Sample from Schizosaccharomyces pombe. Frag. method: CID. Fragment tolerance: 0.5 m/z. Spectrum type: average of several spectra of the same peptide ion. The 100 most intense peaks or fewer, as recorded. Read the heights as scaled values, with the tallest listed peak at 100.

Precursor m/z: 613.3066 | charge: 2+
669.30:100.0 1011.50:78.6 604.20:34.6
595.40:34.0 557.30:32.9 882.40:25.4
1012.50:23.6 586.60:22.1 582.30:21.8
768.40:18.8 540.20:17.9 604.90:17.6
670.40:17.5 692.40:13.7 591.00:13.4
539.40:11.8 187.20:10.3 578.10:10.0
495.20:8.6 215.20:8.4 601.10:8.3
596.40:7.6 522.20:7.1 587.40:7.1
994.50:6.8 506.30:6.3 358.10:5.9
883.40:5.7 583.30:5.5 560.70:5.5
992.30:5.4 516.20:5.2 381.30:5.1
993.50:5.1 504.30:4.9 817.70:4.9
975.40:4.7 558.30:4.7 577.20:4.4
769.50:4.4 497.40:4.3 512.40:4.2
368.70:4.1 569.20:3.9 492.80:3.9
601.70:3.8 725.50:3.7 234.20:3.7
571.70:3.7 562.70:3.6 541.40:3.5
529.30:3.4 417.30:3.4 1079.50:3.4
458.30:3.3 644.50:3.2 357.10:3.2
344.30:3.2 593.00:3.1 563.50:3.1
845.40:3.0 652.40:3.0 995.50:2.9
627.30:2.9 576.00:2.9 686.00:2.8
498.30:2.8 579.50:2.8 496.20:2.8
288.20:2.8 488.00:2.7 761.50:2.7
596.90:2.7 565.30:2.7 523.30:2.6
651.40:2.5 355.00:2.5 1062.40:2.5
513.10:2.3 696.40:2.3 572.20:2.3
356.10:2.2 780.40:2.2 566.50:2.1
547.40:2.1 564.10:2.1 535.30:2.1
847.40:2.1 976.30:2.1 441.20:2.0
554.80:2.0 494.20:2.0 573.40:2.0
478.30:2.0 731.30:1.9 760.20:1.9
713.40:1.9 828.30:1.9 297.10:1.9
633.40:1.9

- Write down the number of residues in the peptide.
  It has 11 residues.

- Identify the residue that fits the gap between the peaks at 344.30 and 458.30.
  Gap: 114.00 | Match: asparagine (N) | Residue mass: 114.04

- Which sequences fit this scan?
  {"TIENVSSNFSK": "near certain"}

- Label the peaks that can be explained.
  187.20: a2, 215.20: b2, 234.20: y2, 344.30: b3, 381.30: y3, 441.20: b4-NH3, 458.30: b4, 495.20: y4, 496.20: y4 isotope, 539.40: b5-H2O, 540.20: b5-NH3, 557.30: b5, 558.30: b5 isotope, 565.30: y5-NH3, 582.30: y5, 583.30: y5 isotope, 604.20: precursor-H2O^2+, 627.30: b6-NH3, 651.40: y6-H2O, 669.30: y6, 670.40: y6 isotope, 713.40: b7-H2O, 731.30: b7, 768.40: y7, 769.50: y7 isotope, 845.40: b8, 882.40: y8, 883.40: y8 isotope, 975.40: b9-NH3, 976.30: b9-NH3 isotope, 994.50: y9-NH3, 995.50: y9-NH3 isotope, 1011.50: y9, 1012.50: y9 isotope, 1079.50: b10

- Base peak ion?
  At m/z 669.30 the ion is y6, which denotes the last 6 residues (SSNFSK), charge 1+.

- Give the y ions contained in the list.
  y2, y3, y4, y5, y6, y7, y8 and y9.